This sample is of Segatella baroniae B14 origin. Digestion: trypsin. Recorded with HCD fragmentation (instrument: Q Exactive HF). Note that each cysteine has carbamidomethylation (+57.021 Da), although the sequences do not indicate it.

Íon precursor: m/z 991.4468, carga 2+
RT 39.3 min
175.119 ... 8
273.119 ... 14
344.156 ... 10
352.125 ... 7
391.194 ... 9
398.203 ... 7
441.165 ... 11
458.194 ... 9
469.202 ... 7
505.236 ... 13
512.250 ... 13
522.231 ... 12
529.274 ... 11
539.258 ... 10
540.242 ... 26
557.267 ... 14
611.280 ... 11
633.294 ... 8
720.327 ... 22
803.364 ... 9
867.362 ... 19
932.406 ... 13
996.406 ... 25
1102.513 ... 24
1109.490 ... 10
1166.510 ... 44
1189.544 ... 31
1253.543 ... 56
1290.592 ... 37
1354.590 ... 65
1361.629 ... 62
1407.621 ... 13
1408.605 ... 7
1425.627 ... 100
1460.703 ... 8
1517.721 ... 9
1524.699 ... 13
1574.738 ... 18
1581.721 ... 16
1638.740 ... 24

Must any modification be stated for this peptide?
Yes, namely oxidation on M14.

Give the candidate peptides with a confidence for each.
ASNAGGVATSGLEM[Oxidation]SQNSER
Assignment confidence: secure

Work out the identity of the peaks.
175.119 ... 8 y1
273.119 ... 14 b3
344.156 ... 10 b4
352.125 ... 7 none
391.194 ... 9 y3
398.203 ... 7 none
441.165 ... 11 none
458.194 ... 9 b6
469.202 ... 7 none
505.236 ... 13 y4
512.250 ... 13 none
522.231 ... 12 none
529.274 ... 11 a7
539.258 ... 10 b7-H2O
540.242 ... 26 b7-NH3
557.267 ... 14 b7
611.280 ... 11 b8-NH3
633.294 ... 8 y5
720.327 ... 22 y6
803.364 ... 9 y7-CH4SO
867.362 ... 19 y7
932.406 ... 13 y8-CH4SO
996.406 ... 25 y8
1102.513 ... 24 y10-CH4SO
1109.490 ... 10 y9
1166.510 ... 44 y10
1189.544 ... 31 y11-CH4SO
1253.543 ... 56 y11
1290.592 ... 37 y12-CH4SO
1354.590 ... 65 y12
1361.629 ... 62 y13-CH4SO
1407.621 ... 13 y13-H2O
1408.605 ... 7 y13-NH3
1425.627 ... 100 y13
1460.703 ... 8 y14-CH4SO
1517.721 ... 9 y15-CH4SO
1524.699 ... 13 y14
1574.738 ... 18 y16-CH4SO
1581.721 ... 16 y15
1638.740 ... 24 y16

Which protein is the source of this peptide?
Glutamate dehydrogenase (PBR_2093, D8DY57), residues 367 to 386.

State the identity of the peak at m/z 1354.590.
Assignment for m/z 1354.590: y12, i.e. the last 12 residues (TSGLEMSQNSER), charge 1+.

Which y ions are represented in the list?
y1, y3, y4, y5, y6, y7, y8, y9, y10, y11, y12, y13, y14, y15 and y16.

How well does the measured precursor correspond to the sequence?
Theoretical m/z = 991.4476, thus error = -0.8 ppm.